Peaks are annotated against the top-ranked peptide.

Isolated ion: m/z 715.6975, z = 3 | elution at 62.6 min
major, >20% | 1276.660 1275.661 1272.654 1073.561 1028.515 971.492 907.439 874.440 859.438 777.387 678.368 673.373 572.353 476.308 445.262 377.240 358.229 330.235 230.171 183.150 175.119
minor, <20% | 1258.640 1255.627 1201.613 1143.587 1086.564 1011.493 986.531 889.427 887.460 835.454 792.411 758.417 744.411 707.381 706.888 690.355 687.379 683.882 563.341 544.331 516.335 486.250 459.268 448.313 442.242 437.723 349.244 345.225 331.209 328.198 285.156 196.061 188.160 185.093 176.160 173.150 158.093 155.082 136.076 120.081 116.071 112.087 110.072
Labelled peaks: 175.119 = y1 +R | 690.355 = y6 | 777.387 = y7 +S | 874.440 = y8 +P | 437.723 = y8 2+ | 971.492 = y9 +P | 486.250 = y9 2+ | 1028.515 = y10 +G | 377.240 = b1 +[+229.1629]-F | 476.308 = b2 +V | 563.341 = b3 +S | 678.368 = b4 +D | 792.411 = b5 +N | 907.439 = b6 +D | 158.093 = y1-NH3 | 1011.493 = y10-NH3 | 889.427 = b6-H2O | 349.244 = a1 | 448.313 = a2 | 112.087 = Imm-R-NH3 | 120.081 = Imm-F | 230.171 = intact tag
Sequences that fit:
#1 [+229.1629]-FVSDNDPIGPPSSNQSVR 0.99
PTMs: a TMT 6/10/11-plex tag on the N-terminus
Molecular formula: C89[13C]4H146N25[15N]O32
Calculated monoisotopic mass: 2144.0701 Da
Precursor mass error: +0.3 ppm
Intensity explained: 45%
Backbone bonds with an ion: 12 of 17
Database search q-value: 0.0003
Protein match: LD15586p (l(2)k09913, Q7K274)
Location: 316-333
Order not fixed by the main ion series: P7-I8, S13-V17

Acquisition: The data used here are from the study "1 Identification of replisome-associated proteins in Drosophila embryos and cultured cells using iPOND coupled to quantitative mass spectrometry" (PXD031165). The origin of the sample is Drosophila melanogaster. Recorded for this sample: extract: iPOND streptavidin pull-down of EdU-labelled nascent chromatin; multiplexed conditions: EdU pulse and thymidine chase replicates. The peptides result from digestion with trypsin. Note that fragmentation was by HCD.